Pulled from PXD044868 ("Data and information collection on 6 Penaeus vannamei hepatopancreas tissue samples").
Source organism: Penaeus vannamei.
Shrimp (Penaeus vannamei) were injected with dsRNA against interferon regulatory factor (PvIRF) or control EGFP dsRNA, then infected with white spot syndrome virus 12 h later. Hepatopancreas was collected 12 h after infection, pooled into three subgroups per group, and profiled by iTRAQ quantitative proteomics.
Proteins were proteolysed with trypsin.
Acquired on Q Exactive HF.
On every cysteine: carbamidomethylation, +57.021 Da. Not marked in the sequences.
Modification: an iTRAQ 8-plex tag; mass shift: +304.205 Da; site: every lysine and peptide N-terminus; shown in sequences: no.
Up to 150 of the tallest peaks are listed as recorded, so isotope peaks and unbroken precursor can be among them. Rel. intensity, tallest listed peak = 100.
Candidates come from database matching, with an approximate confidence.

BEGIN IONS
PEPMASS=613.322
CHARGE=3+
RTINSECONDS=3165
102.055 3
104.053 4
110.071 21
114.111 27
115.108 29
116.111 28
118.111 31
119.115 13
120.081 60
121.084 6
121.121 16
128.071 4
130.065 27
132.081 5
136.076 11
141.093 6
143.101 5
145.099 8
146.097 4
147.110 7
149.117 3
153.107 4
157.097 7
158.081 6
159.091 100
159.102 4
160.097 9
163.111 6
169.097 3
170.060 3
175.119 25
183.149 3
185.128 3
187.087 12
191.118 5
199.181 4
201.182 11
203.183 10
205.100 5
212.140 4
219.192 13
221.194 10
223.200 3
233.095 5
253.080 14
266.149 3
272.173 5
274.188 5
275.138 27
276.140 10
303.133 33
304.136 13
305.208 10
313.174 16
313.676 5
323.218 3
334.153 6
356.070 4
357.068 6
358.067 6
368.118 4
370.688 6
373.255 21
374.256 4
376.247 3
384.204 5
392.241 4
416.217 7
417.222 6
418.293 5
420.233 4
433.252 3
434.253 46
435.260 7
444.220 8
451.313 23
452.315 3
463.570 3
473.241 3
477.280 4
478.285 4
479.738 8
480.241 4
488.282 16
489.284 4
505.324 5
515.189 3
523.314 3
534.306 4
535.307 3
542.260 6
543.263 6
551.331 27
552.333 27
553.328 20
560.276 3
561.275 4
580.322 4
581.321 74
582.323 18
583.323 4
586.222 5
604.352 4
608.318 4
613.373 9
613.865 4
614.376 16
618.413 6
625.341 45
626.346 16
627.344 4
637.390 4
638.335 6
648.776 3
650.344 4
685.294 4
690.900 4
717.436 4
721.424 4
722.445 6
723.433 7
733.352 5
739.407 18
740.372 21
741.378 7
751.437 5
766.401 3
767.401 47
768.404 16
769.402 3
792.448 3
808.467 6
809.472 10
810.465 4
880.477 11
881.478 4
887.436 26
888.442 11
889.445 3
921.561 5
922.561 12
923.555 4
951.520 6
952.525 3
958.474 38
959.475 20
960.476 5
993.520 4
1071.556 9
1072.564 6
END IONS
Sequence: EFWIAFDHDVVR 99%
Matched intensity: 56%
Backbone bonds with an ion: 11 of 11
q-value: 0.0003
Interpreted peaks: immonium W 159.09; b2 581.32; b3 767.40; b1 434.25; y5 625.34; y8 958.47; reporter 118.11; reporter 115.11; reporter 116.11; reporter 114.11; y7 887.44; y1 175.12; immonium H 110.07; y3 373.26; y6 740.37; y8 13C 959.48; a2 553.33; b2 13C 582.32; a3 739.41; y4 488.28; b3 13C 768.40; y5 2+ 313.17; reporter 121.12; y5 13C 626.35; reporter 119.12; b4 880.48; y7 13C 888.44; immonium W 13C 160.10; y9 1071.56; y7 2+ 444.22; y8 2+ 479.74; y6 13C 741.38; b1 13C 435.26; y9 13C 1072.56; y6 2+ 370.69; FW internal 334.15; b5 951.52; y2 274.19; y8 13C2 960.48; y5 2+ 13C 313.68; b9 2+ 733.35; y8 2+ 13C 480.24; b4 13C 881.48; y5-NH3 608.32; y4 13C 489.28; y5 13C2 627.34; DHD internal 368.12; b2 13C2 583.32; y3 13C 374.26; b3 13C2 769.40; FDHD internal 515.19; immonium E 102.06; b5 13C 952.53; y7 13C2 889.45; IA internal 185.13